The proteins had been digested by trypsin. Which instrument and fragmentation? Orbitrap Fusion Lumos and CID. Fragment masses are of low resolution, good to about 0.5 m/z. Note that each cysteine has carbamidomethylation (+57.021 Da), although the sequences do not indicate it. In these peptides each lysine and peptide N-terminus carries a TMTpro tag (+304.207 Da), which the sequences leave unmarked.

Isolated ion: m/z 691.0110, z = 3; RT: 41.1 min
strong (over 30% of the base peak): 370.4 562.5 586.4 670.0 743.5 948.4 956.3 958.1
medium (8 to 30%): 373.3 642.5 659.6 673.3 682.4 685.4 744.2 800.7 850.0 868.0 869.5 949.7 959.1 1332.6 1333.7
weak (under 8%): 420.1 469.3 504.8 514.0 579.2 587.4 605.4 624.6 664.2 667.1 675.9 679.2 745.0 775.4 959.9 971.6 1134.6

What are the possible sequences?
RYDVVADCSDNVPTR
Est. probability: 0.99
Runners-up: none in contention

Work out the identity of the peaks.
{"370.4": "b3++", "373.3": "y3", "420.1": "b4++", "469.3": "b5++", "504.8": "b6++", "562.5": "b7++", "586.4": "y5", "587.4": "y5 isotope", "624.6": "b2", "642.5": "b8++", "667.1": "y12++", "685.4": "prec-H2O+++", "743.5": "b10++", "800.7": "b11++", "850.0": "b12++", "948.4": "y8", "1134.6": "y10", "1332.6": "y12"}

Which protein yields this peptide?
Adenylyltransferase and sulfurtransferase MOCS3 (MOCS3, O95396), residues 172 to 186.

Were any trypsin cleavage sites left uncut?
The enzyme failed to cut after R1, giving a count of 1.

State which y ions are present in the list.
y3, y5, y8, y10 and y12.